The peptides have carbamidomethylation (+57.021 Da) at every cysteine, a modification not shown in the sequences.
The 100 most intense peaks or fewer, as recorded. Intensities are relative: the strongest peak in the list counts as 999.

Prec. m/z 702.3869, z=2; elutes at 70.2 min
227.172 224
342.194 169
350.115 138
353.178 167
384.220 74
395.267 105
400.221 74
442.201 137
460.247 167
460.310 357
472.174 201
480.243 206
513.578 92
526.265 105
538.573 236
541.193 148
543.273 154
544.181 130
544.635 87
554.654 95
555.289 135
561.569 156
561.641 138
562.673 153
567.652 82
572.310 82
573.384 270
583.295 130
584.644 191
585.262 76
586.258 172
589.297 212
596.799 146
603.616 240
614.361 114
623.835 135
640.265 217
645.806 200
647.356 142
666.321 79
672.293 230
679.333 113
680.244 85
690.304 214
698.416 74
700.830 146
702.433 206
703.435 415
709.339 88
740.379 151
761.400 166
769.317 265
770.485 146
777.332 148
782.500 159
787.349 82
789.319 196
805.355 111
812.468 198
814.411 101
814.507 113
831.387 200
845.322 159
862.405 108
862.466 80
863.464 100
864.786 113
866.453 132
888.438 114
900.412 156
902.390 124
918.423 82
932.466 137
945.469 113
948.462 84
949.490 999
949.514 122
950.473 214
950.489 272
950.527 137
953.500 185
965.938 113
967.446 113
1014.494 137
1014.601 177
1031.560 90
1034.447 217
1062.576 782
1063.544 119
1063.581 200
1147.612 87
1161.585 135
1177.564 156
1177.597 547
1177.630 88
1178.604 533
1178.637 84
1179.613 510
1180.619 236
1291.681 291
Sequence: LLDLSCEISLLK
ID confidence: very likely, 90%
Calculated mass: 1402.7742 Da; Precursor mass error: -10.6 ppm; Backbone bonds with an ion: 6 of 11; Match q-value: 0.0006; Measured neutral mass: 1402.759 Da; Specificity: one end was not made by the enzyme; Residues whose order the peaks leave open: C6-E7, S9-K12
Peak labels:
227.172,b2
342.194,b3
460.310,y4
573.384,y5
589.297,y10++
831.387,b7
862.466,y7
932.466,y8-NH3
949.514,y8
1062.576,y9
1063.581,y9 M+1
1177.630,y10
1178.637,y10 M+1

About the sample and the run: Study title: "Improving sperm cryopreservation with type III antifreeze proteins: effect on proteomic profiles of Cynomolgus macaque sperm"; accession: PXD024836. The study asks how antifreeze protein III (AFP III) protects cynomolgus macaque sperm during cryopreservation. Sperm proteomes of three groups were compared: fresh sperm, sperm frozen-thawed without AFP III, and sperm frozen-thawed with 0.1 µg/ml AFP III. Recorded for this sample: organism: Macaca fascicularis; material: sperm. enzyme=trypsin. The measurements were made on timsTOF Pro.